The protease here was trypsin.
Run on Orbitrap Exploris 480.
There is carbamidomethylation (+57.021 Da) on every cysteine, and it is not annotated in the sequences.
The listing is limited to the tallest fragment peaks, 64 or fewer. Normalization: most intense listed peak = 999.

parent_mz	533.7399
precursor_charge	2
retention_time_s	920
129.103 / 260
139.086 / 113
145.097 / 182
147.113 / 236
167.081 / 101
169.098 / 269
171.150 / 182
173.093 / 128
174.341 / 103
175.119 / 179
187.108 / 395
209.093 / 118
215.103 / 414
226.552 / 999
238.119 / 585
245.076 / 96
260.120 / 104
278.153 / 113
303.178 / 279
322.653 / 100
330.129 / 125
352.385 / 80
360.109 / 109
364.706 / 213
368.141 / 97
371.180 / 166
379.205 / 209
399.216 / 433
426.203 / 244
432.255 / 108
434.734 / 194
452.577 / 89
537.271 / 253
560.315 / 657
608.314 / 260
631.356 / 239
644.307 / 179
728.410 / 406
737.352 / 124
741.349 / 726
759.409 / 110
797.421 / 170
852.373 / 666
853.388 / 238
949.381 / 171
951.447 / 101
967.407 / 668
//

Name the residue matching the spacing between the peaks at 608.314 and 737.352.
The gap is 129.038, which matches glutamate (E), residue mass 129.043.

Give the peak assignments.
129.103 -> y1-18, 147.113 -> y1, 187.108 -> a2, 215.103 -> b2, 278.153 -> y2, 330.129 -> b3, 379.205 -> y3, 537.271 -> y5, 608.314 -> y6, 737.352 -> y7, 852.373 -> y8, 967.407 -> y9

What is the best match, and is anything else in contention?
VDDEASATMK (firm)

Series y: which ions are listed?
y1, y2, y3, y5, y6, y7, y8 and y9.